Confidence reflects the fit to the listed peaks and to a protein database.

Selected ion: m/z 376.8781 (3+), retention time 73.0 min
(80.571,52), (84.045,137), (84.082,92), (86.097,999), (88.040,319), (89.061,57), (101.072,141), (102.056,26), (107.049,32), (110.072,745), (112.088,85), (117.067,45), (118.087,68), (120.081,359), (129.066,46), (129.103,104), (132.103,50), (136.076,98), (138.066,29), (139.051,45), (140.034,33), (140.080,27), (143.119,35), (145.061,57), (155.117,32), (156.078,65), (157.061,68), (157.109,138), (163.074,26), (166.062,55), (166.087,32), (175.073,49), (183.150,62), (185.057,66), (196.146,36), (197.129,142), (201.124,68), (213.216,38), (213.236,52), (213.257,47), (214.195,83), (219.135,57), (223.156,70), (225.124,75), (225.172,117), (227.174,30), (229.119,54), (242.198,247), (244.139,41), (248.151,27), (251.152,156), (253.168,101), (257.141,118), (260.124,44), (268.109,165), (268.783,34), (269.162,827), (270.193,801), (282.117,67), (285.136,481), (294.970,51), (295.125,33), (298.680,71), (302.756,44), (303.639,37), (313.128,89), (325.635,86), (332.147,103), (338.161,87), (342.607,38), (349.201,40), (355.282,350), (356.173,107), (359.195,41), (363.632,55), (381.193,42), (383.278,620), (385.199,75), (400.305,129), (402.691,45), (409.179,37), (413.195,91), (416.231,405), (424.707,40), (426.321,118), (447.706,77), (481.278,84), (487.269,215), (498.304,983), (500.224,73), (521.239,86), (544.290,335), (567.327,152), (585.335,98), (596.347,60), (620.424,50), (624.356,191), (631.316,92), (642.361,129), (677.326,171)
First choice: RLLDSGAFHL
Match probability: 99%
Runners-up: nothing close
Intensity explained: 69%
Bonds covered: 8 of 9
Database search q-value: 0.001
From protein: Adenylyltransferase and sulfurtransferase MOCS3 (MOCS3, O95396)
Location: 343-352
Organism: Homo sapiens
Assignments: imm(L/I) = 86.097 | imm(D) = 88.040 | internal-GA-CO = 101.072 | imm(H) = 110.072 | imm(R-NH3) = 112.088 | internal-SG-CO = 117.067 | imm(F) = 120.081 | internal-GA = 129.066 | y1 = 132.103 | internal-SG = 145.061 | internal-LD-CO = 201.124 | internal-LD = 229.119 | a2 = 242.198 | y4 2+ = 244.139 | y2-H2O = 251.152 | b2-NH3 = 253.168 | internal-FH-CO = 257.141 | y2 = 269.162 | b2 = 270.193 | internal-FH = 285.136 | a3 = 355.282 | internal-AFH = 356.173 | b3 = 383.278 | internal-GAFH = 413.195 | y3 = 416.231 | b4-NH3 = 481.278 | y4 = 487.269 | b4 = 498.304 | y5 = 544.290 | b5-H2O = 567.327 | b5 = 585.335 | b6-H2O = 624.356 | y6 = 631.316 | b6 = 642.361

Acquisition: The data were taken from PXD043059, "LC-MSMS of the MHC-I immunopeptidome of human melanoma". This one is from Homo sapiens. Recorded for this sample: extract: MHC class I immunoprecipitated peptides. Was there a digestion step? No, the peptides were measured without protease treatment. These spectra were measured on orbitrap.